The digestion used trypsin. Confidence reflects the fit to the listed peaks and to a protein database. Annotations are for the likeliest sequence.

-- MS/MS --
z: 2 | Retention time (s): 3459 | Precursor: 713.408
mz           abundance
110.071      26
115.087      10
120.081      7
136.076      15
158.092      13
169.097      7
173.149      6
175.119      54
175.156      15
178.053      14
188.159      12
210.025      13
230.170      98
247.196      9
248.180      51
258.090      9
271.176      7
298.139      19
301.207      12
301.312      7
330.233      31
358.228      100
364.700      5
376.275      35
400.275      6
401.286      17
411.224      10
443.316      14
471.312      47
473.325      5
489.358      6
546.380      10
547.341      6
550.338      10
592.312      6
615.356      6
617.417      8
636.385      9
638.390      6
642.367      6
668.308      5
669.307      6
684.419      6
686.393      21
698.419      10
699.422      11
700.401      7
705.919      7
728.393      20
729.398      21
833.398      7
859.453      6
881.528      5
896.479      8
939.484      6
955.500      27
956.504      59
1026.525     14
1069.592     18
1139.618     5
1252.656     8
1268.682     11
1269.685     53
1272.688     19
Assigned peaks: y1 (175.12) | y3 (401.29) | y6 (698.42) | y8 (955.50) | b1 (358.23) | b2 (471.31) | b4 (728.39) | b6 (896.48) | y1-NH3 (158.09) | y2-NH3 (271.18) | a1 (330.23) | a2 (443.32) | a4 (700.40) | internal PAE (298.14) | internal PAEL (411.22) | internal PC[Carbamidomethyl]PAEL (668.31) | cleaved tag (230.17)
Plausible peptides:
- [TMT6plex]-QLPC[Carbamidomethyl]PAELLR - very high
Chemical formula: C60[13C]4H109N16[15N]O17S; Backbone bonds with an ion: 6 of 9; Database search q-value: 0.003